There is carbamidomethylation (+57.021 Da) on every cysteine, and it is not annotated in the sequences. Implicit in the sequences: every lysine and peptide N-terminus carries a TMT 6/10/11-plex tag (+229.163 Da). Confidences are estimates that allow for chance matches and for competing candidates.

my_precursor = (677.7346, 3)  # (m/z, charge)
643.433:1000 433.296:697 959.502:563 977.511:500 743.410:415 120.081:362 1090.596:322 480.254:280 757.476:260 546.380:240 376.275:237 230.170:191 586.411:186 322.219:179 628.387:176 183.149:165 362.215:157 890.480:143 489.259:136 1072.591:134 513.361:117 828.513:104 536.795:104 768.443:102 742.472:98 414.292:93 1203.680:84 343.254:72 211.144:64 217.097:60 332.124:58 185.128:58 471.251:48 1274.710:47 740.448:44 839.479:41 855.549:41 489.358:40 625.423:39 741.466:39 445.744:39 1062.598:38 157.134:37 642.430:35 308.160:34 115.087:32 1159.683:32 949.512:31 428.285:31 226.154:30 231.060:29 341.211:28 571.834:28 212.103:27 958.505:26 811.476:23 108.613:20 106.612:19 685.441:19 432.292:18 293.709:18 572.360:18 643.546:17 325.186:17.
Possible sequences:
1. LAVDDFSLLANPIGK (firm, 99%)
PTMs: only the fixed ones; Chemical formula: C88[13C]8H157N19[15N]2O26; Theoretical neutral mass: 2030.1818 Da; Precursor mass error: +0.1 ppm; Share of listed intensity explained: 78%; Cleavages seen: 14 of 14; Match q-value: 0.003; Species: Qipengyuania flava; Observed mass: 2030.182 Da; Residues whose order the peaks leave open: none
Peaks accounted for: 643.433: y4, 433.296: y2, 959.502: b7-H2O, 977.511: b7, 743.410: b5, 120.081: F immonium, 1090.596: b8, 757.476: y5, 546.380: y3, 376.275: y1, 230.170: cleaved tag, 322.219: y4^2+, 628.387: b4, 183.149: int(PI-CO), 890.480: b6, 1072.591: b8-H2O, 513.361: b3, 828.513: y6, 414.292: b2, 1203.680: b9, 343.254: b1, 211.144: int(PI), 185.128: int(LA), 1274.710: b10, 740.448: y5-NH3, 625.423: y4-H2O, 1062.598: a8, 157.134: int(LA-CO), 949.512: a7, 231.060: int(DD), 212.103: int(NP), 325.186: int(NPI)

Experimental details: In terms of species, the sample is from Qipengyuania flava. Sample details: strain: 21-3; genome: CP032228; material: cells; genotype: wild type; medium: 2216E marine broth in artificial seawater. Peptides were generated by digestion with trypsin. Acquisition details: instrument Q Exactive Plus, fragmentation HCD.